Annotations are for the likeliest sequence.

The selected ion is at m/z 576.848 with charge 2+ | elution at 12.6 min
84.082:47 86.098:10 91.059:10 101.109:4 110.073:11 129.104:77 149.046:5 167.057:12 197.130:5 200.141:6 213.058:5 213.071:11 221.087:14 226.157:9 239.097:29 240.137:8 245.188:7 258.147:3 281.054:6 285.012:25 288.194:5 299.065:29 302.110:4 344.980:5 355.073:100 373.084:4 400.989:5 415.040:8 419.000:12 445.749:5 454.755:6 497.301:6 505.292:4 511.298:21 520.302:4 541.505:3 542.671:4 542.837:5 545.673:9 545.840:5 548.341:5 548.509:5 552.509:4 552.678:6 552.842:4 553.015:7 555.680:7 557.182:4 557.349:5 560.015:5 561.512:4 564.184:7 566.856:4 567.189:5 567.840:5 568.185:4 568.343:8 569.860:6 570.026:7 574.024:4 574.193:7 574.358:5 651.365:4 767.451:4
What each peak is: 245.19 = y2 +LL; 767.45 = y6; 258.15 = b2 +KE; 651.37 = b5 +KHQ; 454.76 = b7^2 +KE; 511.30 = b8^2 +L; 240.14 = b2-H2O; 505.29 = b4-H2O; 445.75 = b7-H2O^2; 101.11 = a1; 567.84 = p-H2O^2; 84.08 = Imm-K-NH3; 86.10 = Imm-L/I; 110.07 = Imm-H
Candidate sequences:
- KEKHQKELL: fairly high, 90%
Molecular formula: C51H89N15O15 | Calculated mass: 1151.6663 Da | Share of listed intensity explained: 21% | Bond coverage: 5 of 8 | Source protein: RB1-inducible coiled-coil protein 1 (RB1CC1, Q8TDY2) | Location: 860-868 | Measured neutral mass: 1151.681 Da | Residues the ladder does not order: K1-E2, H4-Q5, K6-E7

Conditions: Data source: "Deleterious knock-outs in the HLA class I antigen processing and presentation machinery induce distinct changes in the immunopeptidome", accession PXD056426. Origin (species): Homo sapiens. Experimental condition: strain: HAP1; material: cultured cells; extract: HLA class I immunopeptides (W6/32 immunoprecipitation). No enzymatic digestion preceded the measurement of these peptides. Tandem mass spectra were obtained on Q Exactive HF by means of HCD fragmentation.